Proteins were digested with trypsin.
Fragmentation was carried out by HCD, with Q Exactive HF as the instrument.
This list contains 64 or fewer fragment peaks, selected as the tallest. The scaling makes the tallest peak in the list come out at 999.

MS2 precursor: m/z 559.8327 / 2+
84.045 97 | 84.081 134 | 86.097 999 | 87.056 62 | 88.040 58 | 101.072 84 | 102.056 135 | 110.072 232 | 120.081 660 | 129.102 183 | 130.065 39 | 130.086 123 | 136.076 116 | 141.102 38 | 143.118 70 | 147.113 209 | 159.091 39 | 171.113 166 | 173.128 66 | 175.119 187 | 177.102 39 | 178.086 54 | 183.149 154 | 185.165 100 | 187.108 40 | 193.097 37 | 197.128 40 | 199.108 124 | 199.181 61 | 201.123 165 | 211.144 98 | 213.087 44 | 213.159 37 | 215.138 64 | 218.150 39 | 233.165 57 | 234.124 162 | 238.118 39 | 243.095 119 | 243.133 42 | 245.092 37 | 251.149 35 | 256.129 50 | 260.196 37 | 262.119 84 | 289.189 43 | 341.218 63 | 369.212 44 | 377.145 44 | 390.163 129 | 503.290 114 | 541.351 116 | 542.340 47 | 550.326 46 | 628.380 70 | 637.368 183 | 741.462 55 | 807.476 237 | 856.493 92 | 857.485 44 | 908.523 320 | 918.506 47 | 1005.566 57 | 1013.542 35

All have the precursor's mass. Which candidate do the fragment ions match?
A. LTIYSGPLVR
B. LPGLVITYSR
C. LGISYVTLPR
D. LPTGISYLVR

LPTGISYLVR, candidate D. Series b and y, matched ions: 6 for A, 5 for B, 4 for C and 9 for D.

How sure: very high, 99%
Marked peaks:
m/z 175.119: y1
m/z 550.326: y4
m/z 637.368: y5
m/z 807.476: y7
m/z 908.523: y8
m/z 1005.566: y9
m/z 503.290: y9 2+
m/z 211.144: b2
m/z 369.212: b4
m/z 183.149: a2
m/z 341.218: a4
m/z 238.118: int. PTG-H2O
m/z 256.129: int. PTG
m/z 86.097: Imm-L/I
m/z 136.076: Imm-Y